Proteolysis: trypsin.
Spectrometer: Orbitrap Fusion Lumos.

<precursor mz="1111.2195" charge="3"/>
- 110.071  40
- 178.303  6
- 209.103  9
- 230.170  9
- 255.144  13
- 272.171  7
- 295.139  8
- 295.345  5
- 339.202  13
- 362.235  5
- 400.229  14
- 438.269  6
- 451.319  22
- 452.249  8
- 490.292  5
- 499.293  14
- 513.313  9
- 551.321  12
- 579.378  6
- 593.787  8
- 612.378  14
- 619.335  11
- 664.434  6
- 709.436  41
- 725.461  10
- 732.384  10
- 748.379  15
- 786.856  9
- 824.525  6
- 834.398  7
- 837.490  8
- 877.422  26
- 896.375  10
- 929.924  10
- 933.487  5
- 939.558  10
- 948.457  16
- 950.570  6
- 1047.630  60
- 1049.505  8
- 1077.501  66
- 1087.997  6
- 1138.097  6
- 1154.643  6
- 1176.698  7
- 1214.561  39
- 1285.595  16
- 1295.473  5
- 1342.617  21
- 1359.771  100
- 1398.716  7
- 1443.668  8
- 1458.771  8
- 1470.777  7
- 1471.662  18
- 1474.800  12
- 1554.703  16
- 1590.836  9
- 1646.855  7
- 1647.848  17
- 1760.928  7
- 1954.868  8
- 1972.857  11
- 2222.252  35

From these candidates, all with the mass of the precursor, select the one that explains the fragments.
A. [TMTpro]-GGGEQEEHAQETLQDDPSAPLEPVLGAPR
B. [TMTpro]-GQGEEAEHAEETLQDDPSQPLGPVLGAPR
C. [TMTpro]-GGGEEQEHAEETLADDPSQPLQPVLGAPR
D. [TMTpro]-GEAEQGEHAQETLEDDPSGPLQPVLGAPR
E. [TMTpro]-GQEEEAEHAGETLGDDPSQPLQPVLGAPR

Candidate E. Matching the b and y ions to the spectrum gives 6 for A, 11 for B, 12 for C, 11 for D and 24 for E.

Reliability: 99%
Matched peaks:
y13: 1359.771
b7: 1077.501
y10: 1047.630
y7: 709.436
immonium H: 110.071
b8: 1214.561
b5: 877.422
b10: 1342.617
b11: 1471.662
b9: 1285.595
b6: 948.457
b12-H2O: 1554.703
b4: 748.379
y6: 612.378
y4: 400.229
y2-NH3: 255.144
int QPL: 339.202
y14: 1474.800
b3: 619.335
b16: 1972.857
y5: 513.313
b12++: 786.856
int HA: 209.103
a7: 1049.505
a11: 1443.668
y8: 837.490
b16-H2O: 1954.868
b13-H2O++: 834.398
y16: 1646.855
y2: 272.171
y9: 950.570
int LQPV: 438.269
b2: 490.292
b1: 362.235